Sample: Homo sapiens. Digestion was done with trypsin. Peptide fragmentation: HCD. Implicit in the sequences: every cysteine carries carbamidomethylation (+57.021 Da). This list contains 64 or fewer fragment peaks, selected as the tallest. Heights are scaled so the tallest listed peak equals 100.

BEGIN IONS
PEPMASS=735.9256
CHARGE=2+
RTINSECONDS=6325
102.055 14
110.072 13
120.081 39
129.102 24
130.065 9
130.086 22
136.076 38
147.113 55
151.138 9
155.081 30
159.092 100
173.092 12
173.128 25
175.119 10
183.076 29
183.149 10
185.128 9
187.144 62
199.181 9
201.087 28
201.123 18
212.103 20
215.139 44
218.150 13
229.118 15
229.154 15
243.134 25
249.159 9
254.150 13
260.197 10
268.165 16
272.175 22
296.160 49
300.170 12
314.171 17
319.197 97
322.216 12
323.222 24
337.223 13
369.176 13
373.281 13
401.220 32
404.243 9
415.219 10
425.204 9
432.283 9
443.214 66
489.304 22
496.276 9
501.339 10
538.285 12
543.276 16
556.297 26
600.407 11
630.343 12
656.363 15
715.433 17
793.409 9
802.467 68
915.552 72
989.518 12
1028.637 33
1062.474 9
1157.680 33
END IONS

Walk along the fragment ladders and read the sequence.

Precursor m/z = 735.9256, charge = 2+, neutral mass = 1469.837 Da.

The y-ion series, read from the C-terminus, with a start of 19.018 (water plus a proton):
y1 147.113: +128.095 = K
y2 260.197: +113.084 = L/I
y3 373.281: +113.084 = L/I
y4 501.339: +128.058 = Q
y5 600.407: +99.068 = V
y6 715.433: +115.026 = D
y7 802.467: +87.034 = S
y8 915.552: +113.085 = L/I
y9 1028.637: +113.085 = L/I
y10 1157.680: +129.043 = E
Last y ion to MH+: 313.16 = an open gap

Reading from the N-terminal end, the b series starts at a proton (1.007):
b2 201.087: +200.080 = possibly A + E (order not shown)
b3 314.171: +113.084 = L/I
b4 443.214: +129.043 = E
b5 556.297: +113.083 = L/I

These steps get as far as {200.080}LELLSDVQLLK, leaving the gaps open. Mass does not tell L from I, so L stands for either.

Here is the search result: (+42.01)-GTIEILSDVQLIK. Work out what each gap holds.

(+42.01)-GT weighs 200.080, for the gap of 200.080.
Its calculated mass is 1469.834 Da, and the precursor gives 1469.837.

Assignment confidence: 99%
Fragment assignments: 915.552: y8, 802.467: y7, 443.214: b4, 147.113: y1, 296.160: b3-H2O, 1157.680: y10, 1028.637: y9, 183.076: b2-H2O, 201.087: b2, 556.297: b5, 129.102: y1-H2O, 130.086: y1-NH3, 314.171: b3, 715.433: y6, 102.055: imm(E), 373.281: y3, 538.285: b5-H2O, 173.092: a2, 600.407: y5, 415.219: a4, 260.197: y2, 501.339: y4, 425.204: b4-H2O